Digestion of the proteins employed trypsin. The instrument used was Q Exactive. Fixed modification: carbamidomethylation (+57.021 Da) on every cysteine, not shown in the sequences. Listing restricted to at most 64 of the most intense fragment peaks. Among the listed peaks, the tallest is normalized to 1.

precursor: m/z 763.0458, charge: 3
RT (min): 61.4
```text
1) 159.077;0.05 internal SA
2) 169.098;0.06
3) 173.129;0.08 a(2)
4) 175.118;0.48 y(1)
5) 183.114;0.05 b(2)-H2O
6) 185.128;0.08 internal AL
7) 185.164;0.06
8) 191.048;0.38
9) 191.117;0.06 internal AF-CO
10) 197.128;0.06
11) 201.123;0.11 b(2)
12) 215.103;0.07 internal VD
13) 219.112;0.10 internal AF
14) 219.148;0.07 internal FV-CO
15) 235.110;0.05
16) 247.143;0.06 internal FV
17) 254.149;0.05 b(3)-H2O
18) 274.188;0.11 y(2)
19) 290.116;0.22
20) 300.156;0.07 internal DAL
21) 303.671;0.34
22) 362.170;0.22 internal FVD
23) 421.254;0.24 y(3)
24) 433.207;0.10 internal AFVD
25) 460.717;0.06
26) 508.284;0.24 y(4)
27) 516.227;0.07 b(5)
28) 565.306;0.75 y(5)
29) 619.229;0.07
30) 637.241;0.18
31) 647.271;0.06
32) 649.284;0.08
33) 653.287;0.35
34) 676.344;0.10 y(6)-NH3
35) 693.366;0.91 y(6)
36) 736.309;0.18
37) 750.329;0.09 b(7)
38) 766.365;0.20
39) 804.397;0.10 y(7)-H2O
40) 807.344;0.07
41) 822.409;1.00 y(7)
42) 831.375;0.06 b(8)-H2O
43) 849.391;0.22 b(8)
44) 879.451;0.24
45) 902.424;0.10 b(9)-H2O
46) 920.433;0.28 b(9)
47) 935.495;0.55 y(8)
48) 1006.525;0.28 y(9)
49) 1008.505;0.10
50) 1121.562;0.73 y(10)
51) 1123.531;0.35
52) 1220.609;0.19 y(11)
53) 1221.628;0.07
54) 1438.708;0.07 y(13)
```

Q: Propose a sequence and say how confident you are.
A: ISAEDYAVAFVDALEQGSFVR
ID confidence: secure
Lower-ranked matches: none in contention

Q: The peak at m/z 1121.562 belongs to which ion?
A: m/z 1121.562: y(10), the last 10 residues (DALEQGSFVR), charge 1+.

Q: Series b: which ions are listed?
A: b2, b5, b7, b8 and b9.